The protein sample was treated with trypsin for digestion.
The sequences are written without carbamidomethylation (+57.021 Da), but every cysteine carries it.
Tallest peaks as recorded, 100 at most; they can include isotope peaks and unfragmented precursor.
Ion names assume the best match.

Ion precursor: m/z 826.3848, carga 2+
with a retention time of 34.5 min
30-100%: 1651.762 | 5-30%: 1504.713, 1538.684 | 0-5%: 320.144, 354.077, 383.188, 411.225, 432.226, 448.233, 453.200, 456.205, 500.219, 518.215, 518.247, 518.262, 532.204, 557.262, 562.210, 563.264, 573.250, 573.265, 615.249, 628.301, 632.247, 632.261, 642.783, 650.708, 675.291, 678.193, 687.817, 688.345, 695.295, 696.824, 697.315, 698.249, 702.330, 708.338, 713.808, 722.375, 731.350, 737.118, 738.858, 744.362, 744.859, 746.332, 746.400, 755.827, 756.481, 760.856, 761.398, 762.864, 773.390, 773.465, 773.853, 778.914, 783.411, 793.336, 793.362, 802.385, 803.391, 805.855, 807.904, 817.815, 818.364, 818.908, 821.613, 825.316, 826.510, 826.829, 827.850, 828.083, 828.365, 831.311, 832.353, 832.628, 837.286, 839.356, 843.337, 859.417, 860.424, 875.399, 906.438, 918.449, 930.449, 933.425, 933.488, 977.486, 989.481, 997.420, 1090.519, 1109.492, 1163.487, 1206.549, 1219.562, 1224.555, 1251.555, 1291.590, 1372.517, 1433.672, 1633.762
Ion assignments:
* 320.144 = y3
* 448.233 = y4
* 563.264 = y5
* 793.362 = y7
* 906.438 = y8
* 1538.684 = y14
* 383.188 = b4
* 675.291 = b6
* 746.332 = b7
* 859.417 = b8
* 1433.672 = b13
* 1504.713 = b14
* 708.338 = b13-H2O 2+
* 1651.762 = precursor
* 562.210 = int PDGYE
Suggested sequence: IPDGYEAIETDKTAE (high, 90%)
Calculated monoisotopic mass: 1650.7625 Da
Precursor error: -4.5 ppm
Cleavages seen: 10 of 14
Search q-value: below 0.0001
Measured neutral mass: 1650.755 Da